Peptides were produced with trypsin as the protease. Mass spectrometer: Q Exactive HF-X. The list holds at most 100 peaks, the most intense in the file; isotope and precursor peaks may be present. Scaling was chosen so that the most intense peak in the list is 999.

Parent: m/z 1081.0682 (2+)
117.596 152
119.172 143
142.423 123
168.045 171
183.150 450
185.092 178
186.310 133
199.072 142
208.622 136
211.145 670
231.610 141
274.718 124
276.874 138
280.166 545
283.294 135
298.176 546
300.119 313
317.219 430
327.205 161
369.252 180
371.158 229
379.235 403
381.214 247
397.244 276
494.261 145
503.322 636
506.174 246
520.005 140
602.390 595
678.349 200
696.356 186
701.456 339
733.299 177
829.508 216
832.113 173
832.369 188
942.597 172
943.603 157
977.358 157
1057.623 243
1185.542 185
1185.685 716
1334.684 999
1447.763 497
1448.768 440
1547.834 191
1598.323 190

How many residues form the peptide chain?
21 residues.

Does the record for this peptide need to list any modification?
Modified: yes (methylthio (MMTS) blocking on C9).

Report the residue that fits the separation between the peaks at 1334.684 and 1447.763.
The two peaks differ by 113.079; this matches leucine or isoleucine (L/I), residue mass 113.084.

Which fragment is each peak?
- 183.150: internal-PL-CO
- 199.072: b2-H2O
- 211.145: internal-PL
- 280.166: internal-PLS-H2O
- 298.176: internal-PLS
- 300.119: b3-H2O
- 317.219: y3
- 327.205: internal-QVV
- 397.244: internal-PLSV
- 503.322: y5
- 602.390: y6
- 696.356: b7-H2O
- 701.456: y7
- 829.508: y8
- 942.597: y9
- 943.603: y9 13C
- 1057.623: y10
- 1185.685: y12
- 1334.684: y13
- 1447.763: y14
- 1448.768: y14 13C

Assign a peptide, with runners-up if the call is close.
DTTPLSVLC[Methylthio]GADIQVVSVGIK - 0.99